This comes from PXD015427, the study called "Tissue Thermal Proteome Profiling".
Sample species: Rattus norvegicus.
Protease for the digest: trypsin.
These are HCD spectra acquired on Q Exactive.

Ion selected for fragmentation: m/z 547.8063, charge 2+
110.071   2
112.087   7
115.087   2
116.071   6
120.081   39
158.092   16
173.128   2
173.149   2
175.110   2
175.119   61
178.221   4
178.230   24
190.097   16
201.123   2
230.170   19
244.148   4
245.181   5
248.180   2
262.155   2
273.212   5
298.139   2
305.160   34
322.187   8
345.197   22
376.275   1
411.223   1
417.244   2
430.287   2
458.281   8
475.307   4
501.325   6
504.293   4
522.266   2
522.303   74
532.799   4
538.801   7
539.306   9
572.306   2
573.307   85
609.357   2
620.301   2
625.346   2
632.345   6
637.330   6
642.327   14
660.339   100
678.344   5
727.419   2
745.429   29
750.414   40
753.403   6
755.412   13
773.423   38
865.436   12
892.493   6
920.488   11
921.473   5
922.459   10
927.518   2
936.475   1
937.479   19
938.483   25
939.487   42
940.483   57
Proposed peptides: {"(tmt)-DLDSIFR": 0.99}
Modifications: a TMT 6/10/11-plex tag on the N-terminus | Formula: C46[13C]4H80N11[15N]O15 | Intensity explained: 70% | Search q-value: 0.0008 | Residues the ladder does not order: none
Explained peaks: y_1 at 175.119 | y_2 at 322.187 | y_4 at 522.303 | y_5 at 637.330 | y_6 at 750.414 | b_1 at 345.197 | b_2 at 458.281 | b_3 at 573.307 | b_4 at 660.339 | b_5 at 773.423 | b_6 at 920.488 | y_1-NH3 at 158.092 | y_2-NH3 at 305.160 | y_4-H2O at 504.293 | y_5-NH3 at 620.301 | b_4-H2O at 642.327 | b_5-H2O at 755.412 | a_2 at 430.287 | a_4 at 632.345 | a_5 at 745.429 | a_6 at 892.493 | precursor-H2O 2+ at 538.801 | internal SI-CO at 173.128 | internal SI at 201.123 | imm. R-NH3 at 112.087 | imm. F at 120.081 | whole tag at 230.170 | precursor-H2O 2+ iso1 at 539.306